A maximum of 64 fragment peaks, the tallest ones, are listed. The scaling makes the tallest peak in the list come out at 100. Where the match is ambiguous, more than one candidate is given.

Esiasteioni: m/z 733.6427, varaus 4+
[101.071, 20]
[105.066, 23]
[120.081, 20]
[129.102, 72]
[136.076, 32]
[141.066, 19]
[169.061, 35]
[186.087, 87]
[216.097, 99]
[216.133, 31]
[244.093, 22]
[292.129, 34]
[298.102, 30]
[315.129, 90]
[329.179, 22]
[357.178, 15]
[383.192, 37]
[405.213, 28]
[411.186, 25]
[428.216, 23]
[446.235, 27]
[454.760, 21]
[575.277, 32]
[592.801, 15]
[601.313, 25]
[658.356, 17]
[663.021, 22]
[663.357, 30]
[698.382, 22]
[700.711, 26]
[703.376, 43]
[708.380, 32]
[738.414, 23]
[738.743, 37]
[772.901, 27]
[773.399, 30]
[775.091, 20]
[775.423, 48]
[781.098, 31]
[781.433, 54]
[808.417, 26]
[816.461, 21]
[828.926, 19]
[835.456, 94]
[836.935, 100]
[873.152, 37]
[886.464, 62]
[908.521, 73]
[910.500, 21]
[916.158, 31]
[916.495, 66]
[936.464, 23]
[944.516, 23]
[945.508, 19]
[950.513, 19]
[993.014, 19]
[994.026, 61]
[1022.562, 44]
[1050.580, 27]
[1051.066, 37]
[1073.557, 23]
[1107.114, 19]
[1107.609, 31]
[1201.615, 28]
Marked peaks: y15++ 836.94 | internal NE-CO 216.10 | y22+++ 835.46 | b3 315.13 | b2 186.09 | y24+++ isotope 916.50 | y16++ 886.46 | y18++ 994.03 | y21+++ isotope 781.43 | y6 703.38 | y20+++ isotope 738.74 | y23+++ 873.15 | b2-NH3 169.06 | internal YQ 292.13 | y12++ 708.38 | Imm-Y 136.08 | y5 575.28 | internal SK 216.13 | y24+++ 916.16 | y21+++ 781.10 | y20++ isotope 1107.61 | y18+++ isotope 663.36 | b3-NH3 298.10 | y13++ isotope 773.40 | internal LYQ 405.21 | y10 1201.62 | y19++ 1050.58 | y4 446.24 | y13++ 772.90 | y14++ 808.42 | y19+++ 700.71 | b4-NH3 411.19 | y10++ 601.31 | y20+++ 738.41 | y9 1073.56 | b4 428.22 | y8 944.52 | y18+++ 663.02 | internal NE 244.09 | y7 816.46 | Imm-Q 101.07 | b8 945.51 | y17++ 950.51 | y20++ 1107.11 | y10-NH3++ 592.80 | internal NEL 357.18
Leading candidate: ANELYQLISKVGAETIQEQIKESSPR
Confidence: 75%
Alternatives: ANELYQLISKVGAETIQEQLKESSPR [20%]
Mass alone cannot separate the I and L versions.

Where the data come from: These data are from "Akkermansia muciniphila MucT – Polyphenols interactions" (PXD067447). Organism: Akkermansia muciniphila ATCC BAA-835. Recorded for this sample: strain: MucT (ATCC BAA-835); material: cells; medium: basal medium; treatment: vehicle control; time: 21 h. Proteins were subjected to digestion with trypsin. Mass spectrometer Orbitrap Exploris 480, fragmentation HCD.